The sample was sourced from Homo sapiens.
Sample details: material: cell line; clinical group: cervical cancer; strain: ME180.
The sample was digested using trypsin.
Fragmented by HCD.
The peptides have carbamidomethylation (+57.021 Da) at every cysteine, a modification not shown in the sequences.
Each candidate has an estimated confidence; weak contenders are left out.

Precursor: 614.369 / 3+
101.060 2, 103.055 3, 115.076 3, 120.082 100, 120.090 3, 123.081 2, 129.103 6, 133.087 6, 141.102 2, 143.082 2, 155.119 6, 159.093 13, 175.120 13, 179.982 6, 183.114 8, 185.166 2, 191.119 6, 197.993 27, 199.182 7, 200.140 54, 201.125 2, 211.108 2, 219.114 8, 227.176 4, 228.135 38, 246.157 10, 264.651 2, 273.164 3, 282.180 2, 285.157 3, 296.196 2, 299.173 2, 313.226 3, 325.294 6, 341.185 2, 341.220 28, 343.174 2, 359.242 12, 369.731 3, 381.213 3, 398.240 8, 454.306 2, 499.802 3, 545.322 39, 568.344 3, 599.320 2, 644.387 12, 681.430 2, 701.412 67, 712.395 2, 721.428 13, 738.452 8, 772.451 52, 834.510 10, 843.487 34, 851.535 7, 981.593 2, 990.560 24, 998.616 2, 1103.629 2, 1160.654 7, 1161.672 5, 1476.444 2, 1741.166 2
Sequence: NLILNLGLFAAGVWLAR
Match confidence: 99%
Modified residues: none
Calculated monoisotopic mass: 1840.0723 Da
Intensity explained: 84%
Backbone bonds with an ion: 15 of 16
Source protein: Mitochondrial import receptor subunit TOM6 homolog (TOMM6, Q96B49)
Organism: Homo sapiens
Residues whose order the peaks leave open: N1-L2
Fragment matches:
imm(F)	120.082
internal-AA	143.082
imm(W)	159.093
y1	175.120
internal-FA-CO	191.119
internal-LI-CO	199.182
a2	200.140
b2-NH3	211.108
internal-FA	219.114
internal-LI	227.176
b2	228.135
y2	246.157
y4-NH3++	264.651
y4++	273.164
internal-NLG	285.157
internal-AAGV	299.173
a3	313.226
b3	341.220
y3	359.242
internal-LNLG	398.240
b4	454.306
y4	545.322
b5	568.344
y5	644.387
b6	681.430
y6	701.412
b7-NH3	721.428
b7	738.452
y7	772.451
b8-NH3	834.510
y8	843.487
b8	851.535
b9-NH3	981.593
y9	990.560
b9	998.616
y10	1103.629
y11	1160.654